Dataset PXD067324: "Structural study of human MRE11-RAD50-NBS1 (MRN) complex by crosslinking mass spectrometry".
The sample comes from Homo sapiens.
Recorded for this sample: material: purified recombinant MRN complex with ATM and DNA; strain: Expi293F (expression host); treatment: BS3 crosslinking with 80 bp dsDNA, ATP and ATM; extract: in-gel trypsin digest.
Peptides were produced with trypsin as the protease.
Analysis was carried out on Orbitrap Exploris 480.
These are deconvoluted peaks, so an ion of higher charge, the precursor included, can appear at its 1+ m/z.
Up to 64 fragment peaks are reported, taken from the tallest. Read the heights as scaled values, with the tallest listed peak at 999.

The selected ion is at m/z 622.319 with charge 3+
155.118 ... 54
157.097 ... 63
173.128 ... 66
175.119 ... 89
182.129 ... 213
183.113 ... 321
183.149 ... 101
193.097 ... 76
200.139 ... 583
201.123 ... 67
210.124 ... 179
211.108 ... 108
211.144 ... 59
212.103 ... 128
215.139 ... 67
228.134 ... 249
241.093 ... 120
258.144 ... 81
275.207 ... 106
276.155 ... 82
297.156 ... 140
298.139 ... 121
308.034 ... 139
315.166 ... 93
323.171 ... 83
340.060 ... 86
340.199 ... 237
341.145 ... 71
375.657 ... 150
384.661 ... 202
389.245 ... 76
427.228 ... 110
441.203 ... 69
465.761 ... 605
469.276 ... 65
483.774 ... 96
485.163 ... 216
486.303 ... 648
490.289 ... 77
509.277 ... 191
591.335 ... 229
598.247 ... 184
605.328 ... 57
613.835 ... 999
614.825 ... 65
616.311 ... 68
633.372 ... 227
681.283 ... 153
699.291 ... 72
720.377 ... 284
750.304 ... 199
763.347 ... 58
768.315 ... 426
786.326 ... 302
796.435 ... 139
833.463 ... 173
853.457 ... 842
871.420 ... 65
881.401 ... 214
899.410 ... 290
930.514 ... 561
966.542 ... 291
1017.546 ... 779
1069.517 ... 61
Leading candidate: H(ox)SDELTSLLGYFPNKK
Conf.: favoured, 70%
Competing matches: anything else, outside chance, 30%
Neutral mass: 1863.935 Da
Annotation:
155.118 ... 54 "?"
157.097 ... 63 "?"
173.128 ... 66 "?"
175.119 ... 89 "?"
182.129 ... 213 "?"
183.113 ... 321 "?"
183.149 ... 101 "?"
193.097 ... 76 "?"
200.139 ... 583 "?"
201.123 ... 67 "?"
210.124 ... 179 "?"
211.108 ... 108 "?"
211.144 ... 59 "?"
212.103 ... 128 "?"
215.139 ... 67 "?"
228.134 ... 249 "?"
241.093 ... 120 "b2"
258.144 ... 81 "?"
275.207 ... 106 "y2"
276.155 ... 82 "?"
297.156 ... 140 "?"
298.139 ... 121 "?"
308.034 ... 139 "?"
315.166 ... 93 "?"
323.171 ... 83 "?"
340.060 ... 86 "?"
340.199 ... 237 "internal-PNK"
341.145 ... 71 "b6-H2O 2+"
375.657 ... 150 "?"
384.661 ... 202 "b7-H2O 2+"
389.245 ... 76 "?"
427.228 ... 110 "y7 2+"
441.203 ... 69 "b8-H2O 2+"
465.761 ... 605 "?"
469.276 ... 65 "y4-NH3"
483.774 ... 96 "y8 2+"
485.163 ... 216 "b4"
486.303 ... 648 "y4"
490.289 ... 77 "?"
509.277 ... 191 "?"
591.335 ... 229 "?"
598.247 ... 184 "b5"
605.328 ... 57 "?"
613.835 ... 999 "?"
614.825 ... 65 "?"
616.311 ... 68 "precursor-H2O 3+"
633.372 ... 227 "y5"
681.283 ... 153 "b6-H2O"
699.291 ... 72 "b6"
720.377 ... 284 "?"
750.304 ... 199 "?"
763.347 ... 58 "?"
768.315 ... 426 "b7-H2O"
786.326 ... 302 "b7"
796.435 ... 139 "y6"
833.463 ... 173 "?"
853.457 ... 842 "y7"
871.420 ... 65 "a8"
881.401 ... 214 "b8-H2O"
899.410 ... 290 "b8"
930.514 ... 561 "?"
966.542 ... 291 "y8"
1017.546 ... 779 "?"
1069.517 ... 61 "b10"